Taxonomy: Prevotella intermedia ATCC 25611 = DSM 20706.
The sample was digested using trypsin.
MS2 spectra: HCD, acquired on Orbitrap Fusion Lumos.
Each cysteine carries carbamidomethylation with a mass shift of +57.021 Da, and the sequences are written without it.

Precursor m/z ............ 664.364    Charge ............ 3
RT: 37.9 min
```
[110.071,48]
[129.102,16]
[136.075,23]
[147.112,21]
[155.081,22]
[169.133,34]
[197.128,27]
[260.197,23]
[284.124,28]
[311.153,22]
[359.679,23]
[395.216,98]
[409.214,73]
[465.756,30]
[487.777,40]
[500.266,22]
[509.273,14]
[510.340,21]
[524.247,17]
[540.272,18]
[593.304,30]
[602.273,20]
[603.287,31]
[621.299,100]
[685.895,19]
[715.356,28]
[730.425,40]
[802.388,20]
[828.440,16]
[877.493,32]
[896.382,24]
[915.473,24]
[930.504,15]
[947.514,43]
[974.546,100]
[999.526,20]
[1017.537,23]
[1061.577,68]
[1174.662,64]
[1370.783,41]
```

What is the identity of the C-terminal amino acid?
Residue: lysine (K).

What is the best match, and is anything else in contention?
PGEISHPVLSPFGYHIIK - very high, 99%

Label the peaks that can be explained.
immonium H (110.071); y1-H2O (129.102); immonium Y (136.075); y1 (147.112); b2 (155.081); internal PV-CO (169.133); internal PV (197.128); y2 (260.197); b3 (284.124); b6++ (311.153); b7++ (359.679); b8++ (409.214); b9++ (465.756); y8++ (487.777); b10-H2O++ (500.266); b10++ (509.273); y4 (510.340); a6 (593.304); internal PFGYH (602.273); b6-H2O (603.287); b6 (621.299); y12++ (685.895); internal PFGYHI (715.356); y6 (730.425); y7 (877.493); b9 (930.504); y17++ (947.514); y8 (974.546); b10-H2O (999.526); b10 (1017.537); y9 (1061.577); y10 (1174.662); y12 (1370.783)

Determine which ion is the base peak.
m/z 974.546, ion y8, the last 8 residues (PFGYHIIK), charge 1+.

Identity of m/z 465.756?
That's b9++ at m/z 465.756, in other words the first 9 residues (PGEISHPVL), charge 2+.